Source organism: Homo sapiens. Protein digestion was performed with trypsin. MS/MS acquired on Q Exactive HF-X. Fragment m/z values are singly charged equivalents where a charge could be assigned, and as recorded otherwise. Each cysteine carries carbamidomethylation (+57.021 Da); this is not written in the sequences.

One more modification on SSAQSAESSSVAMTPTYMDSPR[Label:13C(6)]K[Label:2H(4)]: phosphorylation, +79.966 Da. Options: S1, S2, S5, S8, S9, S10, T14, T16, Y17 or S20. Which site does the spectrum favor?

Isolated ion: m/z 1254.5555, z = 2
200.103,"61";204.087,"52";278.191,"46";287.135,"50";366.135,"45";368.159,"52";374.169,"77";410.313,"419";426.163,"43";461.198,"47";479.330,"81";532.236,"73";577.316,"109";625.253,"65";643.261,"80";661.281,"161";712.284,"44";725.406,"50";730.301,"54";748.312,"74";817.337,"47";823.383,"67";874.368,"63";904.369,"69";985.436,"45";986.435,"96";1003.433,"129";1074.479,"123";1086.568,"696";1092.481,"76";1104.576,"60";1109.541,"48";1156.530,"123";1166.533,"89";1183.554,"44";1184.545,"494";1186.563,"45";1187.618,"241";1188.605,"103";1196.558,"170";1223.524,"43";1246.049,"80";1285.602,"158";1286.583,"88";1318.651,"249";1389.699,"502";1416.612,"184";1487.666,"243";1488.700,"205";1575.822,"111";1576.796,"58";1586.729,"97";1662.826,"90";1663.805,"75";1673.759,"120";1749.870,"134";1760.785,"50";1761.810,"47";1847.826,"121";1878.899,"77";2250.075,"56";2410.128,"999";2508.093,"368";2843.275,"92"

The modification is located at S20, i.e. SSAQSAESSSVAMTPTYMDS[Phospho]PR[Label:13C(6)]K[Label:2H(4)]. What is seen for y4 at 577.316 and y6 at 823.383 fits S20 and does not fit Y17. Looking at y4 at 577.316, y6 at 823.383 and y7 at 986.435, the match is with S20, not with T16. With the modification on S20 there is a fit to y4 at 577.316, y7 at 986.435 and y9 at 1184.545; with it on T14 there is not.

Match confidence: 99%
Ion assignments: 200.103 int AQ | 287.135 int SAQ | 374.169 b4 | 410.313 y3 | 461.198 b5 | 479.330 y4-H3PO4 | 532.236 b6 | 577.316 y4 | 643.261 b7-H2O | 661.281 b7 | 725.406 y6-H3PO4 | 730.301 b8-H2O | 748.312 b8 | 817.337 b9-H2O | 823.383 y6 | 904.369 b10-H2O | 986.435 y7 | 1003.433 b11-H2O | 1074.479 b12-H2O | 1086.568 y9-H3PO4 | 1092.481 b12 | 1166.533 y9-H2O | 1184.545 y9 | 1187.618 y10-H3PO4 | 1223.524 b13 | 1246.049 p-NH3^2 | 1285.602 y10 | 1318.651 y11-H3PO4 | 1389.699 y12-H3PO4 | 1416.612 y11 | 1487.666 y12 | 1575.822 y14-H3PO4 | 1586.729 y13 | 1662.826 y15-H3PO4 | 1673.759 y14 | 1749.870 y16-H3PO4 | 1760.785 y15 | 1847.826 y16 | 1878.899 y17-H3PO4 | 2508.093 p